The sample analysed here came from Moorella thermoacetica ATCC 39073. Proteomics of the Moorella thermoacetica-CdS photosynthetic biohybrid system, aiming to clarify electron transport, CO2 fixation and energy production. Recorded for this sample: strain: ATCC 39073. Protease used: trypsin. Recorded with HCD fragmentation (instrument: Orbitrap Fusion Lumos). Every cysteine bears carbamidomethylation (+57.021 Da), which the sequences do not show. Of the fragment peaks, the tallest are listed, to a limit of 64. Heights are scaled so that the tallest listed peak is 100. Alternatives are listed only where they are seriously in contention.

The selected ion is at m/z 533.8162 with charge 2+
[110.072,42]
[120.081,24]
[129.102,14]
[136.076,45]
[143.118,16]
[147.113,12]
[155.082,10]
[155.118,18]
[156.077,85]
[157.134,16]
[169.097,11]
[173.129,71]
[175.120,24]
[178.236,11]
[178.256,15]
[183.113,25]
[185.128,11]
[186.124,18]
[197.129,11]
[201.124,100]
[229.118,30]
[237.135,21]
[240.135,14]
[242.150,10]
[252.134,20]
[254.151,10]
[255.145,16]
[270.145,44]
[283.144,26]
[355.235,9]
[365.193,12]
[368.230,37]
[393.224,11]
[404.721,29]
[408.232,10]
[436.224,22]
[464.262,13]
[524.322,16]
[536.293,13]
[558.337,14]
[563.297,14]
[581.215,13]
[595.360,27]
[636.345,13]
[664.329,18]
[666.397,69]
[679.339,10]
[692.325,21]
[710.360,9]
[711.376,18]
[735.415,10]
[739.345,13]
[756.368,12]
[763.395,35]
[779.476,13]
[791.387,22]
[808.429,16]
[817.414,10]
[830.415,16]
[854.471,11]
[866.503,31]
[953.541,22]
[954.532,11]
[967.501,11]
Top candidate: LSSIAAGVHVL
Probability: 99%
Molecular formula: C48H83N13O14
Calculated monoisotopic mass: 1065.6182 Da
Error: -0.4 ppm
Explained intensity: 37%
Cleavages seen: 7 of 10
Neutral mass: 1065.618 Da
Peptide ends: one end was not made by the enzyme
Stretches of unproven order: G7-V8, H9-L11
Identified fragments:
[110.072,42] (Imm-H)
[120.081,24] (?)
[129.102,14] (?)
[136.076,45] (?)
[143.118,16] (?)
[147.113,12] (?)
[155.082,10] (?)
[155.118,18] (?)
[156.077,85] (?)
[157.134,16] (?)
[169.097,11] (?)
[173.129,71] (a2)
[175.120,24] (?)
[178.236,11] (?)
[178.256,15] (?)
[183.113,25] (b2-H2O)
[185.128,11] (?)
[186.124,18] (?)
[197.129,11] (?)
[201.124,100] (b2)
[229.118,30] (?)
[237.135,21] (?)
[240.135,14] (?)
[242.150,10] (?)
[252.134,20] (?)
[254.151,10] (?)
[255.145,16] (?)
[270.145,44] (b3-H2O)
[283.144,26] (?)
[355.235,9] (?)
[365.193,12] (int. AGVH)
[368.230,37] (y3)
[393.224,11] (int. GVHV)
[404.721,29] (?)
[408.232,10] (?)
[436.224,22] (?)
[464.262,13] (?)
[524.322,16] (y5)
[536.293,13] (?)
[558.337,14] (?)
[563.297,14] (?)
[581.215,13] (?)
[595.360,27] (y6)
[636.345,13] (?)
[664.329,18] (?)
[666.397,69] (y7)
[679.339,10] (?)
[692.325,21] (?)
[710.360,9] (?)
[711.376,18] (?)
[735.415,10] (?)
[739.345,13] (?)
[756.368,12] (?)
[763.395,35] (?)
[779.476,13] (y8)
[791.387,22] (?)
[808.429,16] (?)
[817.414,10] (?)
[830.415,16] (?)
[854.471,11] (?)
[866.503,31] (y9)
[953.541,22] (y10)
[954.532,11] (?)
[967.501,11] (?)